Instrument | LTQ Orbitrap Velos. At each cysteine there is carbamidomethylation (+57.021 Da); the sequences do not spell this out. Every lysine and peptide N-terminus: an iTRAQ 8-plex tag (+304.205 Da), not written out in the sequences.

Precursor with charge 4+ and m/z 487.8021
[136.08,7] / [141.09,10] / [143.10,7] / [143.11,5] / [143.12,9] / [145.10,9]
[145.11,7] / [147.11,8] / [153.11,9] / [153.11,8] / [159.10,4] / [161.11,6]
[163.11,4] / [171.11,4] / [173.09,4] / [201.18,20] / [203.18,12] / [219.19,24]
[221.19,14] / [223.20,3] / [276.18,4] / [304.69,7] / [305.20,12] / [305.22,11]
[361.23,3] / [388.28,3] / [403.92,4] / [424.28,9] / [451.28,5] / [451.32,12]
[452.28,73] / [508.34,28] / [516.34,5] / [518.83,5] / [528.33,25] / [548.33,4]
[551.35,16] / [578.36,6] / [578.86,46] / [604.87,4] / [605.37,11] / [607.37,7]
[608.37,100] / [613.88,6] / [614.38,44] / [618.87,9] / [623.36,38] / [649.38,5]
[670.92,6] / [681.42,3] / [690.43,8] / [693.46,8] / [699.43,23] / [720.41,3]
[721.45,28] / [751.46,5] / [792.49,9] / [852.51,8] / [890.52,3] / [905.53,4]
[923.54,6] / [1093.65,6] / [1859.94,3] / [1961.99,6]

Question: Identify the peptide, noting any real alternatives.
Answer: FVGLATKDGK
Probability: 99%

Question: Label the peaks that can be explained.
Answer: 143.12 [int GL-CO] | 171.11 [int GL] | 173.09 [int AT] | 305.22 [intact tag] | 424.28 [a1] | 451.32 [y1] | 452.28 [b1] | 508.34 [y2] | 528.33 [y4^2] | 548.33 [int KD] | 551.35 [b2] | 578.86 [y5^2] | 608.37 [b3] | 614.38 [y6^2] | 623.36 [y3] | 649.38 [int TKD] | 670.92 [y7^2] | 690.43 [y8-H2O^2] | 693.46 [a4] | 699.43 [y8^2] | 720.41 [int ATKD] | 721.45 [b4] | 792.49 [b5]